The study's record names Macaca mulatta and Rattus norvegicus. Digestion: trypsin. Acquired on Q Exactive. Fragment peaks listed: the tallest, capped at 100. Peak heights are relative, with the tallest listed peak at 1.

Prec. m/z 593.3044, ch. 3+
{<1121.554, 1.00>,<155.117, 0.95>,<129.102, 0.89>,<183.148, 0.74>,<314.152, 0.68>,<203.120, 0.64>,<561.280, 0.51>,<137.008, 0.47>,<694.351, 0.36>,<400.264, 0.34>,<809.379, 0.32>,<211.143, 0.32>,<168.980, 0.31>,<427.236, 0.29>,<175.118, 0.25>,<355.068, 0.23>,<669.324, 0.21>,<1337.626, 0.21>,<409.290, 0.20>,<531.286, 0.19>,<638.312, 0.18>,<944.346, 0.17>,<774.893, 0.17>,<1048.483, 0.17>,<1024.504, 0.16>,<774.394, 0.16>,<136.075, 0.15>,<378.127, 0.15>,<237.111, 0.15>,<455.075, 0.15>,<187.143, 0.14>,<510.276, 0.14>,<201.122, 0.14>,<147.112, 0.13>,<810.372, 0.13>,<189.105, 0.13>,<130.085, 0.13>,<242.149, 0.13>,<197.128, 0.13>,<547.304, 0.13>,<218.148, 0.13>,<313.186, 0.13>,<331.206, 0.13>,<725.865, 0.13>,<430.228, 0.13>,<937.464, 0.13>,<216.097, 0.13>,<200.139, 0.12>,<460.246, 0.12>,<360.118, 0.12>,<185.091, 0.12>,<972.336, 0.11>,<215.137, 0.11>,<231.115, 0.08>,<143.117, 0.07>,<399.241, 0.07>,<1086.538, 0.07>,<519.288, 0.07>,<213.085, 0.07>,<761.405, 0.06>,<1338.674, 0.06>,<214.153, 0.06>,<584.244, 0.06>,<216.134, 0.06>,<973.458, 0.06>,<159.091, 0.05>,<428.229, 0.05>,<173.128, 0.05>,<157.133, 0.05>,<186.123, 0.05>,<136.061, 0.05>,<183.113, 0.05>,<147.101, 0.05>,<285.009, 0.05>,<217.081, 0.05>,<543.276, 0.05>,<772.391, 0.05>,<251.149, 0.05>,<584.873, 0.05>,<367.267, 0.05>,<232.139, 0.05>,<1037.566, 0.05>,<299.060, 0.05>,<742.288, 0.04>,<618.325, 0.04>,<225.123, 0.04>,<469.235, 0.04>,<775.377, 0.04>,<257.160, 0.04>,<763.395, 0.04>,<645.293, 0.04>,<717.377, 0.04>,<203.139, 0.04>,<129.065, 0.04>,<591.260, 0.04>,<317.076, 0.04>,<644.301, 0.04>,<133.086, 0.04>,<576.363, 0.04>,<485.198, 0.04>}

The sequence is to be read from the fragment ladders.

With m/z 593.3044 and charge 3+, the precursor has a neutral mass of 1776.891 Da.

y ladder from the C-terminus, baseline water + proton = 19.018:
y1 175.118: +156.100 = R
y2 232.139: +57.021 = G
y3 331.206: +99.067 = V
y4 460.246: +129.040 = E
y5 531.286: +71.040 = A
y6 694.351: +163.065 = Y
y7 809.379: +115.028 = D
y8 937.464: +128.085 = K
y9 1024.504: +87.040 = S
y10 1121.554: +97.050 = P
Remaining mass between the last y ion and MH+: 656.34 = a stretch that the mass alone does not identify

Reading, N- to C-terminus: <gap 656.34>PSKDYAEVGR (unresolved stretches are given as masses).

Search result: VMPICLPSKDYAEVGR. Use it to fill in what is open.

656.34: VMPICL, 656.339 by calculation
Peptide mass: 1776.890 Da (calculated).

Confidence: secure
Annotation:
ion	m/z
imm(Y)	136.075
y1	175.118
a2	203.120
b2	231.115
y2	232.139
int. PSK	313.186
int. PIC	314.152
y3	331.206
int. PICL	427.236
y4	460.246
y8^2+	469.235
y5	531.286
y10^2+	561.280
y12^2+	669.324
y6	694.351
y13^2+	725.865
y14^2+	774.394
y14^2+ 13C	774.893
y7	809.379
y8	937.464
y9	1024.504
y10	1121.554
y12	1337.626